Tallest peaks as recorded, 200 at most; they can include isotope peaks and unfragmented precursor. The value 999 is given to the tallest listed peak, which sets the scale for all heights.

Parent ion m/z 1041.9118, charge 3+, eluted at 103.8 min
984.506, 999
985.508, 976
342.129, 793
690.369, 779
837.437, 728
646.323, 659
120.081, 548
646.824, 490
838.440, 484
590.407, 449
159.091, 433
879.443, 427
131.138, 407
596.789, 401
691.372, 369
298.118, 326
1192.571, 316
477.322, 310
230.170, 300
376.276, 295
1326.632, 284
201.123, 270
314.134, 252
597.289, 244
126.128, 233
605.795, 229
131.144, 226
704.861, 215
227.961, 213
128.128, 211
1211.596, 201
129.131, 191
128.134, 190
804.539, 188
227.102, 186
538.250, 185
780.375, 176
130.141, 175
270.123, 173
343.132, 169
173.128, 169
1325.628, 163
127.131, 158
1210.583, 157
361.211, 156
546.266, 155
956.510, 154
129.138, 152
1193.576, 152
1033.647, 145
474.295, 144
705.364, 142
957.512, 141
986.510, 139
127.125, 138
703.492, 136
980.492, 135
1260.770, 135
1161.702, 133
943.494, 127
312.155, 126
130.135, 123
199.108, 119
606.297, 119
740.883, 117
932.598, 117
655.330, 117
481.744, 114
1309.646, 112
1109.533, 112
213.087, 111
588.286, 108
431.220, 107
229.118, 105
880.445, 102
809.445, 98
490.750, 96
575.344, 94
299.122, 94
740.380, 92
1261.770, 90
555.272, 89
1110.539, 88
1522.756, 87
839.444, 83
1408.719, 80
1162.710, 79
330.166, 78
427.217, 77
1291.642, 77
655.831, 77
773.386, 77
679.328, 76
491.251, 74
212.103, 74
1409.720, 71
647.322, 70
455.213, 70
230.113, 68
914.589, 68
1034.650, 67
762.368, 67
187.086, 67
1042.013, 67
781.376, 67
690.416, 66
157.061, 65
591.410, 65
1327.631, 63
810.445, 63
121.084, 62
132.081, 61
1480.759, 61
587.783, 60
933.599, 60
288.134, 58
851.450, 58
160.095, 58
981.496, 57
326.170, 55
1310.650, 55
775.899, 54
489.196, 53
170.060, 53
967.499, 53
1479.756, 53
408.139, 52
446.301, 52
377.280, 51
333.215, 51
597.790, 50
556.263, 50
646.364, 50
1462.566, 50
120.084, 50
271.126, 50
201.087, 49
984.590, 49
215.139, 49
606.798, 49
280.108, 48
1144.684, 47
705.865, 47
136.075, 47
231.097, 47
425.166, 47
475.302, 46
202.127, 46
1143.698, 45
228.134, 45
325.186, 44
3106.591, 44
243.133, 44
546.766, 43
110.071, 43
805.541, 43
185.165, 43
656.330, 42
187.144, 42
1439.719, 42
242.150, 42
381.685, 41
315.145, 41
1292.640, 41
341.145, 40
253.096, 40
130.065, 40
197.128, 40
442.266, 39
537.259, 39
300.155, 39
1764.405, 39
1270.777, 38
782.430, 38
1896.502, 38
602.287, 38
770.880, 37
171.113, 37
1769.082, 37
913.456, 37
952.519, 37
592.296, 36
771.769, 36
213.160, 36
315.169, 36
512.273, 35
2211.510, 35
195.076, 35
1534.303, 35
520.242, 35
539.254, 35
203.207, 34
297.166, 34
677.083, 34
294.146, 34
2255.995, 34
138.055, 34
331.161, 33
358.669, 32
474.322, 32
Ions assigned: {"376.276": "y1 +K(tmt)", "477.322": "y2 +T", "590.407": "y3 +L", "703.492": "y4 +I", "804.539": "y5 +T", "932.598": "y6 +Q", "1033.647": "y7 +T", "1161.702": "y8 +Q", "1260.770": "y9 +V", "592.296": "b3 +(tmt)-TC(cam)T", "679.328": "b4 +S", "780.375": "b5 +T", "879.443": "b6 +V", "980.492": "b7 +T", "1109.533": "b8 +E", "1210.583": "b9 +T", "1309.646": "b10 +V", "1408.719": "b11 +V", "1479.756": "b12 +A", "914.589": "y6-18", "1143.698": "y8-18", "1144.684": "y8-17", "762.368": "b5-18", "1192.571": "b9-18", "1291.642": "b10-18", "851.450": "a6", "242.150": "internal VAA", "312.155": "internal VTE-18", "330.166": "internal VTE", "331.161": "internal TQT", "442.266": "internal LVQT", "230.170": "cleaved tag", "126.128": "reporter ion", "127.125": "reporter ion", "127.131": "reporter ion", "128.128": "reporter ion", "128.134": "reporter ion", "129.131": "reporter ion", "129.138": "reporter ion", "130.135": "reporter ion", "130.141": "reporter ion", "131.138": "reporter ion", "131.144": "reporter ion", "377.280": "y1 iso1", "591.410": "y3 iso1", "781.376": "b5 iso1", "805.541": "y5 iso1", "880.445": "b6 iso1", "933.599": "y6 iso1", "981.496": "b7 iso1", "1034.650": "y7 iso1", "1110.539": "b8 iso1", "1162.710": "y8 iso1", "1193.576": "b9-18 iso1", "1211.596": "b9 iso1", "1261.770": "y9 iso1", "1292.640": "b10-18 iso1", "1310.650": "b10 iso1", "1409.720": "b11 iso1", "1480.759": "b12 iso1"}
Peptide call: (tmt)-TC(cam)TSTVTETVVAAAELVQTQTILTK(tmt)
P(correct): 99%
Modified residues: a TMT 6/10/11-plex tag on the N-terminus, carbamidomethylation on C2 and a TMT 6/10/11-plex tag on K25
Precursor error: -0.5 ppm
Order not shown by the fragments: T1-T3, A13-L16

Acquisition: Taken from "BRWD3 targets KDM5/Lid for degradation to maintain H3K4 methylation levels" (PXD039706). The sample was obtained from Drosophila melanogaster. The sample: material: embryos; time: 18-24 h after egg laying; extract: anti-HA immunoprecipitation; mixed conditions: BRWD3-HA IP and Oregon-R control IP, 3 replicates each. Protease used: trypsin. Fragment spectra were generated by HCD and measured on Orbitrap Fusion.